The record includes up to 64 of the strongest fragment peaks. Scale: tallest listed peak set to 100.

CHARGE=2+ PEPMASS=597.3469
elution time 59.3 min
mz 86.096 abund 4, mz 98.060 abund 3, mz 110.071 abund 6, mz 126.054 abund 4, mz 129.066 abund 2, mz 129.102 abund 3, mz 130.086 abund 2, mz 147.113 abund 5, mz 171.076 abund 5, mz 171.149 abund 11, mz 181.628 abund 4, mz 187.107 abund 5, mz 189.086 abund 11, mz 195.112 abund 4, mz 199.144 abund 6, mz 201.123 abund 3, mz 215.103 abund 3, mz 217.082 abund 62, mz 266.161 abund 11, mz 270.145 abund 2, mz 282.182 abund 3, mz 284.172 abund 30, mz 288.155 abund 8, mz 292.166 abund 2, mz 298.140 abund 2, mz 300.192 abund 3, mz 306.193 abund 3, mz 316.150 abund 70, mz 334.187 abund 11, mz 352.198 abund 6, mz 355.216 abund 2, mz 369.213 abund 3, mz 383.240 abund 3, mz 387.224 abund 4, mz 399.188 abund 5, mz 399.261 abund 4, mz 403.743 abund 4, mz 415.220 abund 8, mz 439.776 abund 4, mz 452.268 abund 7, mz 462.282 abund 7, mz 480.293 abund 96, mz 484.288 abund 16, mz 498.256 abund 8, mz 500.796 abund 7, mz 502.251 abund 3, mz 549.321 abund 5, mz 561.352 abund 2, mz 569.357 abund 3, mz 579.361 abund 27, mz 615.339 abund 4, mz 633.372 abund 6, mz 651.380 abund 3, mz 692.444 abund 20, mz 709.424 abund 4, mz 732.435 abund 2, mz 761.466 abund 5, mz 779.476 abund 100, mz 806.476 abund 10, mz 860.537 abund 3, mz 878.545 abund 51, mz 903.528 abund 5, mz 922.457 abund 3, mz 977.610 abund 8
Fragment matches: 86.10 [L/I immonium] | 110.07 [H immonium] | 129.10 [y1-H2O] | 130.09 [y1-NH3] | 147.11 [y1] | 171.15 [int VV-CO] | 187.11 [int VS] | 189.09 [a2] | 199.14 [int VV] | 201.12 [int SL] | 215.10 [int DV] | 217.08 [b2] | 266.16 [y2-H2O] | 282.18 [int VSL-H2O] | 284.17 [y2] | 288.16 [a3] | 298.14 [b3-H2O] | 300.19 [int VSL] | 316.15 [b3] | 334.19 [int PVH] | 383.24 [y3] | 387.22 [a4] | 399.26 [int VVSL] | 415.22 [b4] | 439.78 [y8++] | 462.28 [y4-H2O] | 480.29 [y4] | 502.25 [b5] | 579.36 [y5] | 615.34 [b6] | 692.44 [y6] | 761.47 [y7-H2O] | 779.48 [y7] | 860.54 [y8-H2O] | 878.55 [y8] | 977.61 [y9]
First choice: TDVVSLVPVHK - 99%
Precursor mass error: -1.9 ppm; Matched intensity: 83%; Neutral mass: 1192.679 Da; Residues the ladder does not order: T1-D2

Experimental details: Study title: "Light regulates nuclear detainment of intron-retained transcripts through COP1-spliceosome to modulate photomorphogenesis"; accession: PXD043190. Sample source (organism): Arabidopsis thaliana. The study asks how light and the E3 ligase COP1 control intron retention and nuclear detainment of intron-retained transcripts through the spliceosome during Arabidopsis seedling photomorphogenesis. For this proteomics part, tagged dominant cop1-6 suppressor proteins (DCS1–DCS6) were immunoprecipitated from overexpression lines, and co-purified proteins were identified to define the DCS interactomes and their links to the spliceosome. Sample details: genotype: DCS2 overexpression (YFP tag); treatment: immunoprecipitation bait DCS2 (YFP tag). The peptides result from digestion with trypsin. For these measurements the instrument was Orbitrap Fusion and fragmentation was done by HCD.